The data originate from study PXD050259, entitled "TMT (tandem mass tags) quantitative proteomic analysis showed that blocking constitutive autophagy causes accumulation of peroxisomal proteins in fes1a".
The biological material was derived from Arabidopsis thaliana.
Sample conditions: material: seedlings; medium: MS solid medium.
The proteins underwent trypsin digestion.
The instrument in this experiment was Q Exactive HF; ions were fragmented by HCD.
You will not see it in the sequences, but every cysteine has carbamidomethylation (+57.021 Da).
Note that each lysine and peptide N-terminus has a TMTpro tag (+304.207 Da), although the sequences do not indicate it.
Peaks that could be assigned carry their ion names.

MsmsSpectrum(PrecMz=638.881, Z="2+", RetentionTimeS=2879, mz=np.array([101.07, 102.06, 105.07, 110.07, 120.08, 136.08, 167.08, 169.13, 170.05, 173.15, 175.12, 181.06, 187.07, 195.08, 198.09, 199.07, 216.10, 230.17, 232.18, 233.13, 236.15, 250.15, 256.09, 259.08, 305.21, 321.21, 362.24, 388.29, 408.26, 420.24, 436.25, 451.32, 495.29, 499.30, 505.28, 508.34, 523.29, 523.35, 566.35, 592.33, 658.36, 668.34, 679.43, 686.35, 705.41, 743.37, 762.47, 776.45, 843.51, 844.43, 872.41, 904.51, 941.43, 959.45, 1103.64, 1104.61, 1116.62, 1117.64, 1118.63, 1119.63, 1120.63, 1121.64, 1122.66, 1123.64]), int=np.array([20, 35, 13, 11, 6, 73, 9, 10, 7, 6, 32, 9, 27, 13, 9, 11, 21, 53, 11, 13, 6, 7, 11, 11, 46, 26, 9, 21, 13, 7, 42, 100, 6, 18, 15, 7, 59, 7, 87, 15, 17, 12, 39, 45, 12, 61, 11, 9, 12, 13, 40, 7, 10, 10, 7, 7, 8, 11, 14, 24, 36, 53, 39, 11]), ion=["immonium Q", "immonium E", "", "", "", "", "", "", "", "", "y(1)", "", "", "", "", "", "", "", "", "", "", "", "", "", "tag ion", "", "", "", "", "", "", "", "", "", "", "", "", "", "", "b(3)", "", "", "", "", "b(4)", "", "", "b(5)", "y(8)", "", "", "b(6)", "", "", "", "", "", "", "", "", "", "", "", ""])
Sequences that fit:
  ESAIAQVVR, 90%
Calculated mass: 1275.7471 Da
Intensity explained: 13%
Bonds covered: 6 of 8
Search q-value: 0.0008
Neutral mass: 1275.747 Da
Looks chimeric with: MSYGESQM[Oxidation]LDK [z=3] - 451.32 y(1) | 523.29 b(2) | 566.35 y(2) | 679.43 y(3) | 686.35 b(3) | 743.37 b(4) | 872.41 b(5) | 959.45 b(6)